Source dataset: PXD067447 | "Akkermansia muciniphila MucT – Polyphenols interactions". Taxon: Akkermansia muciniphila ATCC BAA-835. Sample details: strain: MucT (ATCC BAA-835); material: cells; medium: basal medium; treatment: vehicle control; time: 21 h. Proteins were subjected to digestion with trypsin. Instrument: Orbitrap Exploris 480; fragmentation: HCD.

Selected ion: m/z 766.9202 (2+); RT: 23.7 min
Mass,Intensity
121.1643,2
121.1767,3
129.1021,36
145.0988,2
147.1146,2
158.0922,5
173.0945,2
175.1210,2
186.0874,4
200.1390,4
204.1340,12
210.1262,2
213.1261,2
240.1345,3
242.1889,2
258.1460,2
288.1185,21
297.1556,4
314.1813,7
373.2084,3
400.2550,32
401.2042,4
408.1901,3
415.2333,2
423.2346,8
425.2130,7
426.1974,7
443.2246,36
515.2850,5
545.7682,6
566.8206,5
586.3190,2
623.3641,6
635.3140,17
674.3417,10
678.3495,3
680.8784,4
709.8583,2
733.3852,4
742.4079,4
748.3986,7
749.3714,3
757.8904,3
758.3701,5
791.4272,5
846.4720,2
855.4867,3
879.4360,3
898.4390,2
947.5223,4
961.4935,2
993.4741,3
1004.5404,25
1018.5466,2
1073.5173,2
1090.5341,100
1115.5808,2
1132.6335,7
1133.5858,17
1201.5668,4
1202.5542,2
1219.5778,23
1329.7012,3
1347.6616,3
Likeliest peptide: TADLKGGVLYDPVGK
Confidence: confident, 99%
Could also be: none close
Modifications: none | Share of listed intensity explained: 41% | Backbone bonds with an ion: 11 of 14 | Species: Akkermansia muciniphila | Neutral mass: 1531.826 Da | Order not fixed by the main ion series: T1-A2, G7-V8, P12-V13
Peak annotations: y1-18 129.1021 | a2 145.0988 | y1 147.1146 | b2 173.0945 | y2 204.1340 | b3 288.1185 | a4 373.2084 | y4 400.2550 | b4 401.2042 | y5 515.2850 | y11(2+) 566.8206 | b6 586.3190 | y12(2+) 623.3641 | y6 678.3495 | y13(2+) 680.8784 | b8 742.4079 | y7 791.4272 | b9 855.4867 | y9 947.5223 | y10 1004.5404 | b10 1018.5466 | b11-18 1115.5808 | y11 1132.6335 | b11 1133.5858 | b13 1329.7012
Another precursor seems to contribute: NAKEPNMLPDTFR (2+, m/z 766.88): b2 186.0874 | b3 314.1813 | y3 423.2346 | b4 443.2246 | y5 635.3140 | y6 748.3986 | y7 879.4360 | b8 898.4390 | y9 1090.5341 | y10 1219.5778